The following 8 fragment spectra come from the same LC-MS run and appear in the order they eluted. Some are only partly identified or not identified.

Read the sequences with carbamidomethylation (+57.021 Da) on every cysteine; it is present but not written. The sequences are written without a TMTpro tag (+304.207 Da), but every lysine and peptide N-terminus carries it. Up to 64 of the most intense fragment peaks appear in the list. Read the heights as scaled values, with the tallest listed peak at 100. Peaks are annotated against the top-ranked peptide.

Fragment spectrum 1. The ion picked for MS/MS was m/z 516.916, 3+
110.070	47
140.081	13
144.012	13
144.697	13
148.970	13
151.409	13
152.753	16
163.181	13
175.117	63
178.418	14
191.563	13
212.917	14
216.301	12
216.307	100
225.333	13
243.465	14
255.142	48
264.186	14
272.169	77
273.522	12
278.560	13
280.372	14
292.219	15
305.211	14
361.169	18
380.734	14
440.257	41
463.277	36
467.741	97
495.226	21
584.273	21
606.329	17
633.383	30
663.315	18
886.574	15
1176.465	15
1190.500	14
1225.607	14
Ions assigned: y1 +R (175.117); y2 +P (272.169); b2 +GT (463.277); b4 +VA (633.383); y2-NH3 (255.142); y5-H3PO4 (584.273); y6-H3PO4++ (361.169); imm H (110.070)
Suggested sequence: GTVAPHDQS[+79.9663]PR
Probability: 0.99

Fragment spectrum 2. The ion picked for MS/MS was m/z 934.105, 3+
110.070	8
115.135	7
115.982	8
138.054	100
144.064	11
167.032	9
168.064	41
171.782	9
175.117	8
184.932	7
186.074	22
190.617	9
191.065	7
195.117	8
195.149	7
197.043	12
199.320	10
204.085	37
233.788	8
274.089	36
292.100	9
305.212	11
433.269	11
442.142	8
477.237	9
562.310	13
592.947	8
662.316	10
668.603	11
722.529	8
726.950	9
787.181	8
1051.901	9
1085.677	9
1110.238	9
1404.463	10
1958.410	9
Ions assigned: y1 +R (175.117); y4 +STN (477.237); y6 +GQ (662.316); b1 +Q (433.269); b2 +E (562.310); imm H (110.070); cleaved tag (305.212)
Suggested sequence: QEPWHGENAKGES[+79.9663]GQSTNR
Probability: 0.90

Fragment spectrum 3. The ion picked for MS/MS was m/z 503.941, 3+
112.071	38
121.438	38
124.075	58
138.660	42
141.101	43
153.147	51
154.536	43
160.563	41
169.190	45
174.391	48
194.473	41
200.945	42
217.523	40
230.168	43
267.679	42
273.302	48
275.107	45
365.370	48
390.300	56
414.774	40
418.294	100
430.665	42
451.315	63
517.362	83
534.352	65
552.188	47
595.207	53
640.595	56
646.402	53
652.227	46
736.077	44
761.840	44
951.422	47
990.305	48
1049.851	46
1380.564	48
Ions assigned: y1 +K (451.315); b1 +L (418.294); b2 +V (517.362); b3 +E (646.402); a1 (390.300)
Suggested sequence: LVES[+79.9663]VM[+15.9949]K
Probability: 0.95

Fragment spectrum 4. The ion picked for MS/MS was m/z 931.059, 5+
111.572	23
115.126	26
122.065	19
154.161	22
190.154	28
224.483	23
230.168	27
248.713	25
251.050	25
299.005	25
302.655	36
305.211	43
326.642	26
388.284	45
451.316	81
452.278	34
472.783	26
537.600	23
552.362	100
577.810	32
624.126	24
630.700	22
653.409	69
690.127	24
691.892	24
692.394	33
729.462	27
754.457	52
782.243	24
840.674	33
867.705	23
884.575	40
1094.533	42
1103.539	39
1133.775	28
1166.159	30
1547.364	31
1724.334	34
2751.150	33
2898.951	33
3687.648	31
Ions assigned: y1 +K (451.316); y2 +T (552.362); y3 +T (653.409); y4 +T (754.457); b1 +F (452.278); b2 +K (884.575); b7-H3PO4++ (692.394); b16-H3PO4++ (1094.533); cleaved tag (305.211)
Suggested sequence: FKPGES[+79.9663]FGGETSNSGDPHKGFSVDYYNTTTK
Probability: 0.50
Lower-ranked matches: FKPGESFGGETSNSGDPHKGFS[+79.9663]VDYYNTTTK (prob. 0.15); FKPGESFGGETSNSGDPHKGFSVDY[+79.9663]YNTTTK (prob. 0.10); FKPGESFGGETSNSGDPHKGFSVDYY[+79.9663]NTTTK (prob. 0.05); none of these (prob. 0.20)
These differ only in where the modification sits.

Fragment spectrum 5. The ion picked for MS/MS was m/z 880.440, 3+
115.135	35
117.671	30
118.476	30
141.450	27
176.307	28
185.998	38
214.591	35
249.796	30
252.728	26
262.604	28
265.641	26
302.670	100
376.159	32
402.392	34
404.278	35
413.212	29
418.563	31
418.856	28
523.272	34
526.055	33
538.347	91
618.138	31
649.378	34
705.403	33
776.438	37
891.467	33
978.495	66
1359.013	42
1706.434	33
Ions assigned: y2 +SK (538.347); b1 +V (404.278); b4 +TAE (705.403); b5 +A (776.438); b6 +D (891.467); b7 +S (978.495); y3-H2O (649.378)
Suggested sequence: VTAEADSSSPTGILATS[+79.9663]ESK
Probability: 0.35
Lower-ranked matches: VTAEADSSS[+79.9663]PTGILATSESK (prob. 0.25); VTAEADSSSPTGILAT[+79.9663]SESK (prob. 0.25); none of these (prob. 0.15)
These differ only in where the modification sits.

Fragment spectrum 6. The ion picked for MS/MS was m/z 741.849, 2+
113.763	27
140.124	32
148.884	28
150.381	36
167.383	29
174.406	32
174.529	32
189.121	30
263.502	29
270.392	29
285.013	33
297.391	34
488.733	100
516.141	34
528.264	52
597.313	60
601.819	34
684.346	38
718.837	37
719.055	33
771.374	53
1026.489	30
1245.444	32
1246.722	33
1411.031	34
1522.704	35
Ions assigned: y2 +VA (189.121); b2 +YE (597.313); b3 +S (684.346); b4 +S (771.374)
Suggested sequence: YESSTAS[+79.9663]ALVA
Probability: 0.75
Lower-ranked matches: YESST[+79.9663]ASALVA (prob. 0.10); none of these (prob. 0.15)
These differ only in where the modification sits.

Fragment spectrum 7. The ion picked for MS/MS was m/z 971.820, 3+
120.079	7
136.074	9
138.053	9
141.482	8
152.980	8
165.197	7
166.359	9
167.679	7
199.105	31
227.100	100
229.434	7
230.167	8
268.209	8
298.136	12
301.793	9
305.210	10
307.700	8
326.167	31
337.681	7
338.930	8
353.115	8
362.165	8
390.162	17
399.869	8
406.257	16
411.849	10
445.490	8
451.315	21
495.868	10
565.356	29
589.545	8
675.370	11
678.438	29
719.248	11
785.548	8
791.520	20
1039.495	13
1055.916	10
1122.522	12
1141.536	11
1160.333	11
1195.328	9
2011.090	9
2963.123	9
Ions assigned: y1 +K (451.315); y2 +N (565.356); y3 +L (678.438); y4 +I (791.520); b1 +T (406.257); b3-H3PO4 (675.370); b6-H3PO4 (1039.495); internal-APE (298.136); internal-PEV (326.167); internal-PEY (390.162); imm F (120.079); imm Y (136.074); cleaved tag (305.210)
Suggested sequence: TWT[+79.9663]FCGTPEYVAPEVILNK
Probability: 0.80
Lower-ranked matches: TWTFCGT[+79.9663]PEYVAPEVILNK (prob. 0.10); none of these (prob. 0.10)
These differ only in where the modification sits.

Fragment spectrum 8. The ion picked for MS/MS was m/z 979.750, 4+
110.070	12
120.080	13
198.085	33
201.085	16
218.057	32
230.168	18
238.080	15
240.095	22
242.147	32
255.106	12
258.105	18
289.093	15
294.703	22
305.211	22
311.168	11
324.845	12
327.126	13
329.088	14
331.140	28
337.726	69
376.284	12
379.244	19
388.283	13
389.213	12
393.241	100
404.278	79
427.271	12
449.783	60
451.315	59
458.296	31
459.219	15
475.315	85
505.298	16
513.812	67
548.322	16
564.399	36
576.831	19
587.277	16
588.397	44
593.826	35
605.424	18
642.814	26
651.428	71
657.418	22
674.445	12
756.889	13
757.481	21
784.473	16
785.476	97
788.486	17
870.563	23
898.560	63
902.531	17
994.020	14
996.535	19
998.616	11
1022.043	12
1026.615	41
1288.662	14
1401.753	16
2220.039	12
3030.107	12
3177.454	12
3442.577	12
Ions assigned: y1 +K (451.315); y2 +L (564.399); y3 +S (651.428); y4 +H (788.486); y5 +N (902.531); y8 +EQE (1288.662); y9 +L (1401.753); b1 +V (404.278); b2 +A (475.315); b3 +L (588.397); b6 +S[+79.9663]QL (996.535); y10-NH3++ (756.889); y14-H2O++ (994.020); b4-H3PO4 (657.418); b5-H3PO4 (785.476); b6-H3PO4 (898.560); b7-H3PO4 (1026.615); a1 (376.284); internal-AE (201.085); internal-CG (218.057); internal-EQ-H2O (240.095); internal-QL (242.147); internal-EQ (258.105); internal-QC (289.093); internal-CGL (331.140); internal-FLQ (389.213); imm H (110.070); imm F (120.080); cleaved tag (305.211)
Suggested sequence: VALS[+79.9663]QLQCGLLGSAEQSFLQLEQENHSLK
Probability: 0.99

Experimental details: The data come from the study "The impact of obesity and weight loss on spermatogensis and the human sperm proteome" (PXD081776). Species sampled: Homo sapiens. Obese participants were followed before and 3 and 6 months after bariatric surgery, and compared with normal-weight controls. Sperm and seminal fluid proteomes and phosphoproteomes were measured with TMT labelling. The peptides result from digestion with trypsin. Acquisition: HCD on Q Exactive.